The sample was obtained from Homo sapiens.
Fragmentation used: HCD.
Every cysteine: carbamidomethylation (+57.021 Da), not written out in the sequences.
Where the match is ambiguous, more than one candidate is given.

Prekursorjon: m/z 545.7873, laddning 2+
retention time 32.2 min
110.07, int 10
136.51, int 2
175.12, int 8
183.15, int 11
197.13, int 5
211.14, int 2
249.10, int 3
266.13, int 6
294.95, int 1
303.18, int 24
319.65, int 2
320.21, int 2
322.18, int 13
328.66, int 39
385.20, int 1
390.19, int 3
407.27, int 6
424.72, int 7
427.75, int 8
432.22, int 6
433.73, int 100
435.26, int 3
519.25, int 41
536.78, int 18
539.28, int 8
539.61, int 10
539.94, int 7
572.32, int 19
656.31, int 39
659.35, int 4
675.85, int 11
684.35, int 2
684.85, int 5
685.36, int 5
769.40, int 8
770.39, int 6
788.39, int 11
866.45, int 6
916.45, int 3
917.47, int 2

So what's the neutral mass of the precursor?
The neutral mass is 1089.560 Da, from (m/z − 1.00728) × 2.

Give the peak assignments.
Imm-H 110.07; y1 175.12; int IP-CO 183.15; a2 197.13; int IP 211.14; y2 303.18; y5-H2O 2+ 319.65; b3 322.18; y5 2+ 328.66; y6 2+ 385.20; a4 407.27; y7-H2O 2+ 424.72; y3 432.22; y7 2+ 433.73; b4 435.26; y4 519.25; precursor-H2O 2+ 536.78; b5 572.32; y5 656.31; b6 659.35; y6 769.40; b7-H2O 770.39; b7 788.39; y7 866.45; b8 916.45

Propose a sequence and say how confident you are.
(pyro)-QIPIHSEQR
How sure: 99%

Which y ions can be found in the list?
y1, y2, y3, y4, y5, y6 and y7.

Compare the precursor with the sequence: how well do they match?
+3.1 ppm, based on a calculated m/z of 545.7856.

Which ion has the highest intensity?
The signal at m/z 433.73 corresponds to y7 2+, namely the last 7 residues (PIHSEQR), charge 2+.